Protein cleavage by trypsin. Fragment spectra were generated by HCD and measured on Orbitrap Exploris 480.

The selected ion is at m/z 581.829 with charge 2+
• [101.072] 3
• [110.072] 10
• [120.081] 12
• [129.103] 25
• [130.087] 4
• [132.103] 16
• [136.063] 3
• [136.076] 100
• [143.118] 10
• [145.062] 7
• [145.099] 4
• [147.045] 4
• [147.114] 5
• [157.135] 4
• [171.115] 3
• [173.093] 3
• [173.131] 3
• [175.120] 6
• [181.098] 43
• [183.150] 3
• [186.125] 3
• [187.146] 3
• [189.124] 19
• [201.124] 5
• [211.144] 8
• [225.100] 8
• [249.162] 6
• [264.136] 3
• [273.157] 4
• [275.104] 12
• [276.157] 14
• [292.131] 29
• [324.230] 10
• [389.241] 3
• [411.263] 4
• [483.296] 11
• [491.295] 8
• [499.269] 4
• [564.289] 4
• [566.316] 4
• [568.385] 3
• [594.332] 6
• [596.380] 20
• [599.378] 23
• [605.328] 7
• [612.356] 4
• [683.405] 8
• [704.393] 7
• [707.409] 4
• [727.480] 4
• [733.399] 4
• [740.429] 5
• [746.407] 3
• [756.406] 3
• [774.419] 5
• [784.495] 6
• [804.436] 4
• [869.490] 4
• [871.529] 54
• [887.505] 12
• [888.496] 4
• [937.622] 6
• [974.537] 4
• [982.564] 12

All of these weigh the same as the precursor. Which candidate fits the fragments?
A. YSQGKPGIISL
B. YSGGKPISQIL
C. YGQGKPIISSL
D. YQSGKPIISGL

Best fit: D
Count the b and y ions that match: 4 for A, 1 for B, 1 for C and 12 for D.

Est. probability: 99%
What each peak is: 101.072 imm Q | 132.103 y(1) | 136.076 imm Y | 145.062 internal-SG | 171.115 y(2)-H2O | 173.131 internal-IS-CO | 183.150 internal-PI-CO | 186.125 internal-GK | 189.124 y(2) | 201.124 internal-IS | 211.144 internal-PI | 264.136 a(2) | 273.157 internal-SGK | 275.104 b(2)-NH3 | 276.157 y(3) | 292.131 b(2) | 324.230 internal-PII | 389.241 y(4) | 411.263 internal-PIIS | 491.295 y(10)-H2O^2 | 599.378 y(6) | 727.480 y(7) | 756.406 b(7)-H2O | 774.419 b(7) | 784.495 y(8) | 869.490 b(8)-H2O | 871.529 y(9) | 887.505 b(8) | 974.537 b(9) | 982.564 y(10)-NH3